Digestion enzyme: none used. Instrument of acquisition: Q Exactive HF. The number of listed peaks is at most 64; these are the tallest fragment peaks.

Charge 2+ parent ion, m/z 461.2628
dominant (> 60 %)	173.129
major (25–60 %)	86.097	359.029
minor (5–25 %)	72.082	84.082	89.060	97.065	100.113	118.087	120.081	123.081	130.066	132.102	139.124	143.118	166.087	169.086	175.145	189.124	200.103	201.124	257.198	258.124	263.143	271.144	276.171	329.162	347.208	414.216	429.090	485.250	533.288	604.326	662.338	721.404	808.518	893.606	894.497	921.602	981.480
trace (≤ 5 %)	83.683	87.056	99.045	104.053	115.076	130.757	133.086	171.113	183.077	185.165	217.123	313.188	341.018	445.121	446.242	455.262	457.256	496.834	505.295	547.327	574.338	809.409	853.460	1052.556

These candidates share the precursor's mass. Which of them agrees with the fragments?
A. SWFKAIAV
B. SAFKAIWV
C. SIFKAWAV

Answer: C, SIFKAWAV.

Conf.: 99%
Assignments:
173.129  a2
86.097  Imm-L/I
72.082  Imm-V
118.087  y1
120.081  Imm-F
721.404  y6
201.124  b2
84.082  Imm-K-NH3
533.288  int(FKAW)
189.124  y2
258.124  int(AW)
276.171  int(FK)
347.208  int(FKA)
329.162  int(AWA)
457.256  int(KAWA)
171.113  y2-H2O
574.338  y5
547.327  b5
446.242  y4